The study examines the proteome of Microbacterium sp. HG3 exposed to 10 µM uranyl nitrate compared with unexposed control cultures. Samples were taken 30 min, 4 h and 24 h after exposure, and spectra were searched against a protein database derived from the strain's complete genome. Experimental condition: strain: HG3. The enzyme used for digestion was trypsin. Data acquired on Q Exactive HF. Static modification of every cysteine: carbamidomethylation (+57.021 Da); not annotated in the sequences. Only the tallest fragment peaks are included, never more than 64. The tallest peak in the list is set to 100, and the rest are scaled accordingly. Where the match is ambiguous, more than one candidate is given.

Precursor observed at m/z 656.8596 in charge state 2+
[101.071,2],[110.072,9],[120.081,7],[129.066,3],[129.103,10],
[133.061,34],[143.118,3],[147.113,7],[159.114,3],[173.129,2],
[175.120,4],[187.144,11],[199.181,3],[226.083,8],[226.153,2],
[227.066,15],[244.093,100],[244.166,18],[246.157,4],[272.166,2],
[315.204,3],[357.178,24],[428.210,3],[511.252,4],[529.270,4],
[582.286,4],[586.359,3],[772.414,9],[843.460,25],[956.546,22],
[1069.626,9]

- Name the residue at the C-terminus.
  K, that is, lysine.

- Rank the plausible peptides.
  DQILADAGLTAPK
Certainty: near certain

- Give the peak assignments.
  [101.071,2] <Imm-Q>,[110.072,9] <?>,[120.081,7] <?>,[129.066,3] <internal-AG>,[129.103,10] <y1-H2O>,
[133.061,34] <?>,[143.118,3] <?>,[147.113,7] <y1>,[159.114,3] <?>,[173.129,2] <?>,
[175.120,4] <?>,[187.144,11] <?>,[199.181,3] <?>,[226.083,8] <b2-H2O>,[226.153,2] <?>,
[227.066,15] <b2-NH3>,[244.093,100] <b2>,[244.166,18] <y2>,[246.157,4] <?>,[272.166,2] <?>,
[315.204,3] <y3>,[357.178,24] <b3>,[428.210,3] <?>,[511.252,4] <?>,[529.270,4] <?>,
[582.286,4] <?>,[586.359,3] <y6>,[772.414,9] <y8>,[843.460,25] <y9>,[956.546,22] <y10>,
[1069.626,9] <y11>